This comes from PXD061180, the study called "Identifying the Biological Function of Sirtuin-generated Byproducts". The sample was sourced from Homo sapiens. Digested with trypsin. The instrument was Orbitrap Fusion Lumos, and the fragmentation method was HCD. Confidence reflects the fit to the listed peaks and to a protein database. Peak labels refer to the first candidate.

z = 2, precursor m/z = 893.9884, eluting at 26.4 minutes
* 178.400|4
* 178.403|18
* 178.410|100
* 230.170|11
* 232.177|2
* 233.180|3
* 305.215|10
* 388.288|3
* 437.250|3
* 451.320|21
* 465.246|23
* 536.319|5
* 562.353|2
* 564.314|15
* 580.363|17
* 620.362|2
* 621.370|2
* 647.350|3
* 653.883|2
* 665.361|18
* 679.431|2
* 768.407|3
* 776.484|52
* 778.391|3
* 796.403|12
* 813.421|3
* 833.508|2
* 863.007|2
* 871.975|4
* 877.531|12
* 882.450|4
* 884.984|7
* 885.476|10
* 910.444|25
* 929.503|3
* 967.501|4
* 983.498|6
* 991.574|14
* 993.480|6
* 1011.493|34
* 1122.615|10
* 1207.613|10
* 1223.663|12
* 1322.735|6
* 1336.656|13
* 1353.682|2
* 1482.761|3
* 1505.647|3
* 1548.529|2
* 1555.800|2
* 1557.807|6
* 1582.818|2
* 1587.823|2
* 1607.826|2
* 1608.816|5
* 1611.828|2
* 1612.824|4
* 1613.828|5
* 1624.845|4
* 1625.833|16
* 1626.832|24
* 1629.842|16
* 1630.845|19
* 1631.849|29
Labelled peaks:
451.320: y1
580.363: y2
679.431: y3
776.484: y4
877.531: y5
991.574: y6
1122.615: y7
1223.663: y8
1322.735: y9
465.246: b1
564.314: b2
665.361: b3
796.403: b4
910.444: b5
1011.493: b6
1207.613: b8
1336.656: b9
562.353: y2-H2O
647.350: b3-H2O
778.391: b4-H2O
993.480: b6-H2O
437.250: a1
536.319: a2
768.407: a4
882.450: a5
983.498: a6
884.984: precursor-H2O^2
885.476: precursor-NH3^2
305.215: intact tag
Proposed peptide: (tmtpro)-C(cam)VTMNTPVEK(tmtpro)
ID confidence: 99%
Runners-up: n/a
Mods: a TMTpro tag on the N-terminus, carbamidomethylation on C1 and a TMTpro tag on K10 | Formula: C64[13C]14H133N15[15N]4O23S2 | Error: +0.5 ppm | Explained intensity: 53% | Observed mass: 1785.962 Da